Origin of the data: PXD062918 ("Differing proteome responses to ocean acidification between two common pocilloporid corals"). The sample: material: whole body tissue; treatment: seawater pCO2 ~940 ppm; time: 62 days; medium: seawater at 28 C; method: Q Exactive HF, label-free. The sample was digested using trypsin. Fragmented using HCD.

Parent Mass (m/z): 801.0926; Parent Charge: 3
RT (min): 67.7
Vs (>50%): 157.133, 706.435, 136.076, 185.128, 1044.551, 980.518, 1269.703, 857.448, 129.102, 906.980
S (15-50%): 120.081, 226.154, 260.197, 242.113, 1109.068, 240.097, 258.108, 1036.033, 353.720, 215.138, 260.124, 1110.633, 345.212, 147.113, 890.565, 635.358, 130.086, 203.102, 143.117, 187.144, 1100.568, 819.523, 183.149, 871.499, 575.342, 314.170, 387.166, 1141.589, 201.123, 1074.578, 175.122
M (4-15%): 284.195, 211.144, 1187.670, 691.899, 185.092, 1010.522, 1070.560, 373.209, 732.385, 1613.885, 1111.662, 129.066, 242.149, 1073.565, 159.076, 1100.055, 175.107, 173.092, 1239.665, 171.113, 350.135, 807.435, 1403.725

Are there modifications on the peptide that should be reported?
The answer is no.

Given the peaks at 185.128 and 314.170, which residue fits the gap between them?
The separation is 129.042, consistent with glutamate (E) at residue mass 129.043.

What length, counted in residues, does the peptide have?
Its length is 22 residues.

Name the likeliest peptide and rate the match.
{"ALEQFVDSELPKPSLGDLSDLK": "strong"}

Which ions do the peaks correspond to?
147.11 y1+ +K | 260.20 y2+ +L | 575.34 y5+ +LSD | 1044.55 y10+ | 1269.70 y12+ +PK | 635.36 y12++ | 691.90 y13++ +L | 857.45 y16++ +DSE | 906.98 y17++ +V | 980.52 y18++ +F | 1109.07 y20++ +EQ | 185.13 b2+ +AL | 314.17 b3+ +E | 129.10 y1-H2O+ | 130.09 y1-NH3+ | 1036.03 y19-NH3++ | 1100.06 y20-H2O++ | 157.13 a2+ | 143.12 LG-CO internal | 171.11 LG internal | 183.15 LP-CO internal | 185.09 PS internal | 201.12 SL internal | 211.14 LP internal | 226.15 PK internal | 240.10 EQ-H2O internal | 258.11 EQ internal | 120.08 imm. F